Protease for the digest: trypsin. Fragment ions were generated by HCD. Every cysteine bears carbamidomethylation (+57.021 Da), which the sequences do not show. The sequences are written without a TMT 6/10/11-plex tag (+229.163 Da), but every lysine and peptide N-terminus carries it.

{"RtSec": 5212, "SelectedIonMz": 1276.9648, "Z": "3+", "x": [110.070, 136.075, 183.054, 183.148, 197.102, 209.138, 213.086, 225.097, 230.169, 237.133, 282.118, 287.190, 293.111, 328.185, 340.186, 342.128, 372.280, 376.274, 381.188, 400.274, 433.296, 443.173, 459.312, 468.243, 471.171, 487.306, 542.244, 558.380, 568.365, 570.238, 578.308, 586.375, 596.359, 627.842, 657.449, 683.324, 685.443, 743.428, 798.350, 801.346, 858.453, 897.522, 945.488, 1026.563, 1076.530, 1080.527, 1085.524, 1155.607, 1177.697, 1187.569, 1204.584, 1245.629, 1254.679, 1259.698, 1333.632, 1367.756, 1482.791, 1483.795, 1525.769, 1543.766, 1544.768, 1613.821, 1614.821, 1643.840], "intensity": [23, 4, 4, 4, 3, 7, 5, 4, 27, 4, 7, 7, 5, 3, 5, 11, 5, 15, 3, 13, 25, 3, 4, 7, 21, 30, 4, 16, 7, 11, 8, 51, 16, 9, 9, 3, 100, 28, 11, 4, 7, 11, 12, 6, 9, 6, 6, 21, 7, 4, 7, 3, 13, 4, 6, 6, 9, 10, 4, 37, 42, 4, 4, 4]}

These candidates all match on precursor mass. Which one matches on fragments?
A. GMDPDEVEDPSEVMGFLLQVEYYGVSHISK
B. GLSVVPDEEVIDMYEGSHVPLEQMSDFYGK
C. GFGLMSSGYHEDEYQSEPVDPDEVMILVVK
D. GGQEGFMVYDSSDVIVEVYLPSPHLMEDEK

Best fit: B

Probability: 99%
Ions assigned: {"imm. H": 110.07, "imm. Y": 136.08, "int SH-CO": 197.10, "int HV-CO": 209.14, "int PD": 213.09, "int SH": 225.10, "tag ion": 230.17, "int HV": 237.13, "int GSH": 282.12, "b_1+": 287.19, "int YE": 293.11, "int VID": 328.19, "int PLE": 340.19, "int PDE": 342.13, "a_2+": 372.28, "y_1+": 376.27, "int GSHV": 381.19, "b_2+": 400.27, "y_2+": 433.30, "a_3+": 459.31, "int PLEQ": 468.24, "int PDEE": 471.17, "b_3+": 487.31, "a_4+": 558.38, "b_4-H2O+": 568.37, "int PDEEV": 570.24, "b_4+": 586.38, "y_3+": 596.36, "a_5+": 657.45, "int PDEEVI": 683.32, "b_5+": 685.44, "y_4+": 743.43, "y_5+": 858.45, "b_7+": 897.52, "y_6+": 945.49, "b_8+": 1026.56, "y_7+": 1076.53, "b_9+": 1155.61, "y_8+": 1204.58, "b_10+": 1254.68, "y_9+": 1333.63, "b_11+": 1367.76, "b_12+": 1482.79, "b_12+ M+1": 1483.80, "y_11+": 1543.77, "y_11+ M+1": 1544.77, "b_13+": 1613.82, "b_13+ M+1": 1614.82}